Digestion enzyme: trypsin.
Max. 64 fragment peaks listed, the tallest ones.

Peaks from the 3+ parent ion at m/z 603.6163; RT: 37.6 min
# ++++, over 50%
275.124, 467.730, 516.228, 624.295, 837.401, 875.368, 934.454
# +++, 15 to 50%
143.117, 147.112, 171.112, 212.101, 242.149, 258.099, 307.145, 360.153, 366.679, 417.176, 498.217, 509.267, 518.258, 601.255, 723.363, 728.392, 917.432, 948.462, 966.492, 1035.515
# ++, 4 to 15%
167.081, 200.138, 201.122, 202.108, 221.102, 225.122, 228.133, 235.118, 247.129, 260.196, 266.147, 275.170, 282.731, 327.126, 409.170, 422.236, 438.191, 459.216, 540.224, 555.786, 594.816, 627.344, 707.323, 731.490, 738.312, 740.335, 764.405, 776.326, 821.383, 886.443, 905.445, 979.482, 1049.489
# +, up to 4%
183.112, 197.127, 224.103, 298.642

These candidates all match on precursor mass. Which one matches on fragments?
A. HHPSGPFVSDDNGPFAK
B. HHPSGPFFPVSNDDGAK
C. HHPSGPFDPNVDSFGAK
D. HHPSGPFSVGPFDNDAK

C, i.e. HHPSGPFDPNVDSFGAK. A count of matched b and y ions gives 7 for A, 7 for B, 16 for C and 7 for D.

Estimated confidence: near certain
Annotated peaks: y1 (147.112), y2-H2O (200.138), y2-NH3 (201.122), internal-PN (212.101), b4-H2O++ (221.102), internal-HP (235.118), a2 (247.129), b2 (275.124), y3 (275.170), b6++ (307.145), internal-DPN (327.126), internal-PFD (360.153), internal-GPFD (417.176), y4 (422.236), b8++ (438.191), b4 (459.216), y9++ (467.730), b5-H2O (498.217), y5 (509.267), b5 (516.228), internal-PSGPFD (601.255), y6 (624.295), y7 (723.363), y8 (837.401), b8 (875.368), y9-NH3 (917.432), y9 (934.454), y10 (1049.489)